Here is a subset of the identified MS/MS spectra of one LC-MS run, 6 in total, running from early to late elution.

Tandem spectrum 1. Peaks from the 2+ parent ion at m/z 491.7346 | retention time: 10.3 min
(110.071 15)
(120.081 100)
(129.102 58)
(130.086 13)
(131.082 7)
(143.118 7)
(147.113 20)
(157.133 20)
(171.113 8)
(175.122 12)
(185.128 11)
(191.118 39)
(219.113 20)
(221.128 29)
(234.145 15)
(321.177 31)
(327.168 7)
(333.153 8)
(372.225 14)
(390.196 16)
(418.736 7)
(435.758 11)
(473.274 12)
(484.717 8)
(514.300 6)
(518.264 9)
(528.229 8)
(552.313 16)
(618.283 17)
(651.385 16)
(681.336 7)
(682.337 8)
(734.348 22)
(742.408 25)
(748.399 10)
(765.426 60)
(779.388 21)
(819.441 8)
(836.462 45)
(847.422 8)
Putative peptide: TFTEYGHK
Estimated probability: 90%
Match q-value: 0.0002 | Protein match: inorganic diphosphatase (Amuc_1225, B2URG5) | Protein positions: 460-467
Explained peaks: 147.113 -> y(1) | 734.348 -> y(6) | 129.102 -> y(1)-H2O | 130.086 -> y(1)-NH3 | 221.128 -> a(2) | 110.071 -> imm. H | 120.081 -> imm. F
Probable co-eluting peptide: FANVNYKK (2+, m/z 492.27): 219.113 -> b(2) | 333.153 -> b(3) | 552.313 -> y(4) | 651.385 -> y(5) | 765.426 -> y(6) | 836.462 -> y(7)

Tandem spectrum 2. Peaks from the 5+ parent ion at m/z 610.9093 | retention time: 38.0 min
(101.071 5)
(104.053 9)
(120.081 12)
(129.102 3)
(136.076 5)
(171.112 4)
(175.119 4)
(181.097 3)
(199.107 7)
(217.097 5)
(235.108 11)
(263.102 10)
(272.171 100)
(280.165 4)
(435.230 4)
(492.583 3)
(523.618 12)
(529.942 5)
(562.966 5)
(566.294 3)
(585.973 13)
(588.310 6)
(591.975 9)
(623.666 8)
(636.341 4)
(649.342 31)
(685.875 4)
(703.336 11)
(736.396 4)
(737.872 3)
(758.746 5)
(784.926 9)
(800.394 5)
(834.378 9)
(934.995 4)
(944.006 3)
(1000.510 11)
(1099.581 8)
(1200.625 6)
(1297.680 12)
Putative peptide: GVKGNRENWPGAAHLVSIMAQMDDNIAR
Estimated probability: 90%
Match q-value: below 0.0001 | Protein match: Uncharacterized protein (Amuc_0126, B2ULS6) | Protein positions: 390-417
Explained peaks: 175.119 -> y(1) | 588.310 -> y(5) | 703.336 -> y(6) | 834.378 -> y(7) | 737.872 -> b(14) 2+ | 529.942 -> b(15) 3+ | 562.966 -> b(16) 3+ | 591.975 -> b(17) 3+ | 944.006 -> b(18) 2+ | 934.995 -> b(18)-H2O 2+ | 1000.510 -> b(19)-H2O 2+ | 129.102 -> a(2) | 101.071 -> imm. Q | 104.053 -> imm. M

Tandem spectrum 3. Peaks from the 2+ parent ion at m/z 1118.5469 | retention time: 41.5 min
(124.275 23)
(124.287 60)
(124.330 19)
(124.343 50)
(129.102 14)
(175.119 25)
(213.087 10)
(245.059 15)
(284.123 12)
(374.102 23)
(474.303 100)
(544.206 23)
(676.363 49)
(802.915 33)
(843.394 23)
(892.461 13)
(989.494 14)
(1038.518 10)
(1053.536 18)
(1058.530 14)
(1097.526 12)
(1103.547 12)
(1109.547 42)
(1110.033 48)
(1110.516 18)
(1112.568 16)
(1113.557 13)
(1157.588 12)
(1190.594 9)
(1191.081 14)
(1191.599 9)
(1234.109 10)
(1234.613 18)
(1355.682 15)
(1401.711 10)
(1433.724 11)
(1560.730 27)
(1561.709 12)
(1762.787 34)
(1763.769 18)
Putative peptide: SGNPFEWMLVQRDSDLVSR
Estimated probability: 90%
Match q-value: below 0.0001 | Protein match: Prepilin-type N-terminal cleavage/methylation domain-containing protein (Amuc_1525, B2ULF9) | Protein positions: 73-91
Explained peaks: 175.119 -> y(1) | 474.303 -> y(4) | 676.363 -> y(6) | 802.915 -> y(13) 2+ | 989.494 -> y(16) 2+ | 1560.730 -> b(13) | 1762.787 -> b(15) | 1058.530 -> y(9)-NH3 | 1157.588 -> y(10)-NH3 | 1401.711 -> y(12)-NH3 | 1109.547 -> precursor-H2O 2+ | 1110.033 -> precursor-NH3 2+

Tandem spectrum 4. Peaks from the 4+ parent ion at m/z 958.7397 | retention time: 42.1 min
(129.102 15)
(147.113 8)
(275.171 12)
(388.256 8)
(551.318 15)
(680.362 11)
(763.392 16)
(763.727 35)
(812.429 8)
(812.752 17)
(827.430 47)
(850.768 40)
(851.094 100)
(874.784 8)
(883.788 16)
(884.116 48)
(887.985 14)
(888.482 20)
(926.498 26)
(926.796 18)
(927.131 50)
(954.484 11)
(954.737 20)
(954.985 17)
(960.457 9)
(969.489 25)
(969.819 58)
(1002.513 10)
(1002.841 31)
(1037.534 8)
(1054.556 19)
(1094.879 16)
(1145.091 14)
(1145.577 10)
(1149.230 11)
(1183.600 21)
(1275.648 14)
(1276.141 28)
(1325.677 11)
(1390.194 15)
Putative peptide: VGALRDEVEAAIKERHPEATDFDVEQVFEYIQK
Estimated probability: 90%
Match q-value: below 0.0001 | Protein match: Polyribonucleotide nucleotidyltransferase (pnp, B2UNA9) | Protein positions: 269-301
Explained peaks: 147.113 -> y(1) | 275.171 -> y(2) | 388.256 -> y(3) | 551.318 -> y(4) | 680.362 -> y(5) | 827.430 -> y(6) | 926.498 -> y(7) | 1054.556 -> y(8) | 1183.600 -> y(9) | 969.489 -> b(9) | 887.985 -> b(16) 2+ | 763.392 -> b(21) 3+ | 850.768 -> b(23) 3+ | 883.788 -> b(24) 3+ | 926.796 -> b(25) 3+ | 1002.513 -> b(27) 3+ | 1037.534 -> y(8)-NH3 | 129.102 -> a(2) | 954.484 -> precursor-NH3 4+ | 763.727 -> b(21) 3+ iso1 | 884.116 -> b(24) 3+ iso1 | 888.482 -> b(16) 2+ iso1 | 927.131 -> b(25) 3+ iso1 | 954.737 -> precursor-NH3 4+ iso1 | 954.985 -> precursor-NH3 4+ iso2 | 1002.841 -> b(27) 3+ iso1

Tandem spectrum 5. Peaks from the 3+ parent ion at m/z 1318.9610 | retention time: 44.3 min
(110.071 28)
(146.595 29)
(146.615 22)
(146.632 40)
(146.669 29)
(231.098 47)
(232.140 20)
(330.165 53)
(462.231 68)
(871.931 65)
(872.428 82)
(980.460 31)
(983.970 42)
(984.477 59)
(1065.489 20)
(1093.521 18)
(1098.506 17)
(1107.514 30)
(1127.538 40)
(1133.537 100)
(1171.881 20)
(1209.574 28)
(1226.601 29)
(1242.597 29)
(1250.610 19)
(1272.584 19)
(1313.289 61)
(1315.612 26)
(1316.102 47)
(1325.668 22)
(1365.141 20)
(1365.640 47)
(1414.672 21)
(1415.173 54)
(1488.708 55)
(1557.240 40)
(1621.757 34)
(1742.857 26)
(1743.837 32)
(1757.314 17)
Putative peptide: TEVIDGVEHFVVSCGITSDSHPFFTGKNQFVDTEGR
Estimated probability: 90%
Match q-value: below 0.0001 | Protein match: 50S ribosomal protein L31 (Amuc_1430, B2UKX9) | Protein positions: 52-87
Explained peaks: 232.140 -> y(2) | 462.231 -> y(4) | 1065.489 -> y(9) | 1250.610 -> y(11) | 1742.857 -> y(15) | 871.931 -> y(15) 2+ | 983.970 -> y(17) 2+ | 1315.612 -> y(24) 2+ | 1365.141 -> y(25) 2+ | 1414.672 -> y(26) 2+ | 231.098 -> b(2) | 330.165 -> b(3) | 980.460 -> b(9) | 1127.538 -> b(10) | 1226.601 -> b(11) | 1325.668 -> b(12) | 1313.289 -> precursor-NH3 3+ | 110.071 -> imm. H | 872.428 -> y(15) 2+ iso1 | 984.477 -> y(17) 2+ iso1 | 1365.640 -> y(25) 2+ iso1 | 1415.173 -> y(26) 2+ iso1

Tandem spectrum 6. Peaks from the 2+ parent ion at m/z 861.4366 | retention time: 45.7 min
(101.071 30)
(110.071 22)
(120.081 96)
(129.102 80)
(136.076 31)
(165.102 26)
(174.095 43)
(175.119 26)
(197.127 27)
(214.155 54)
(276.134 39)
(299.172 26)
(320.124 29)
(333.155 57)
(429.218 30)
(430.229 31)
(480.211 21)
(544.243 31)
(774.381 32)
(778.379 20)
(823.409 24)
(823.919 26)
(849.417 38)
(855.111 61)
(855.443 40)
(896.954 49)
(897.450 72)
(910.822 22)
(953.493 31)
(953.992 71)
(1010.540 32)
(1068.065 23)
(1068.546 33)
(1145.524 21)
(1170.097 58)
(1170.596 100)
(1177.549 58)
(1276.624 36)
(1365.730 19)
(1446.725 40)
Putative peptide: FQGLVNDVANALMDSK
Estimated probability: 90%
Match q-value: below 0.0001 | Protein match: Elongation factor Ts (tsf, B2UPX5) | Protein positions: 91-106
Explained peaks: 480.211 -> y(4) | 778.379 -> y(7) | 849.417 -> y(8) | 1177.549 -> y(11) | 1276.624 -> y(12) | 1446.725 -> y(14) | 276.134 -> b(2) | 333.155 -> b(3) | 774.381 -> b(7) | 129.102 -> y(1)-H2O | 429.218 -> b(4)-NH3 | 855.443 -> b(8)-H2O | 299.172 -> int(QGL) | 101.071 -> imm. Q | 120.081 -> imm. F

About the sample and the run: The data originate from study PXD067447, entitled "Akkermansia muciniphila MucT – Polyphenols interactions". The sample analysed here came from Akkermansia muciniphila ATCC BAA-835. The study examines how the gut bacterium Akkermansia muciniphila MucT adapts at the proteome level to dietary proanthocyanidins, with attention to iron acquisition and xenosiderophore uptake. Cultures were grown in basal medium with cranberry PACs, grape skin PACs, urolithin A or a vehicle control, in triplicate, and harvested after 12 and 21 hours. Sample conditions: strain: MucT (ATCC BAA-835); material: cells; medium: basal medium; treatment: vehicle control; time: 12 h. Peptides were generated by digestion with trypsin. Setup: Orbitrap Exploris 480, HCD.